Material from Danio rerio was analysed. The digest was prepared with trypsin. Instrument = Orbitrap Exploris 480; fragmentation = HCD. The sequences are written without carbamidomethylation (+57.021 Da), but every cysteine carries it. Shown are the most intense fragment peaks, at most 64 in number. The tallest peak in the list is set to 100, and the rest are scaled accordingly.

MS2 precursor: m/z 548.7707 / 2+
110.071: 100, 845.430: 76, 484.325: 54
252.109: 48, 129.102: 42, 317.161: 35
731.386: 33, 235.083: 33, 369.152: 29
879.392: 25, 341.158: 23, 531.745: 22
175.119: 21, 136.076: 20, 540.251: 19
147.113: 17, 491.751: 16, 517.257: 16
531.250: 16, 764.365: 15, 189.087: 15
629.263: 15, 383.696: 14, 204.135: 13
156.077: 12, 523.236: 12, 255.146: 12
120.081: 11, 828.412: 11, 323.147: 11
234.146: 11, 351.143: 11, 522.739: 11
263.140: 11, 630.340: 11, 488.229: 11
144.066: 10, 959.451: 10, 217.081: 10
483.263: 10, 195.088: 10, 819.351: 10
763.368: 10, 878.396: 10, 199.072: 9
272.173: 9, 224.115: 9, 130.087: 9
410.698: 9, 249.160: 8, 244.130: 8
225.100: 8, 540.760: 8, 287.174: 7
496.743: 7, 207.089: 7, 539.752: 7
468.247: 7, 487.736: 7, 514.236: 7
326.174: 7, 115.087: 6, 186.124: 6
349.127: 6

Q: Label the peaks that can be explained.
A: 175.119 (y1 +R) | 272.173 (y2 +P) | 517.257 (y4 +NM) | 630.340 (y5 +I) | 731.386 (y6 +T) | 845.430 (y7 +N) | 491.751 (y8++ +H) | 252.109 (b2 +NH) | 255.146 (y2-NH3) | 828.412 (y7-NH3) | 235.083 (b2-NH3) | 349.127 (b3-NH3) | 225.100 (b4-H2O++) | 224.115 (a2) | 540.251 (precursor-NH3++) | 110.071 (imm H)

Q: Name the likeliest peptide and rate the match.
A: NHNTINMPR
Estimated confidence: confident, 99%

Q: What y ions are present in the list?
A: y1, y2, y4, y5, y6, y7 and y8.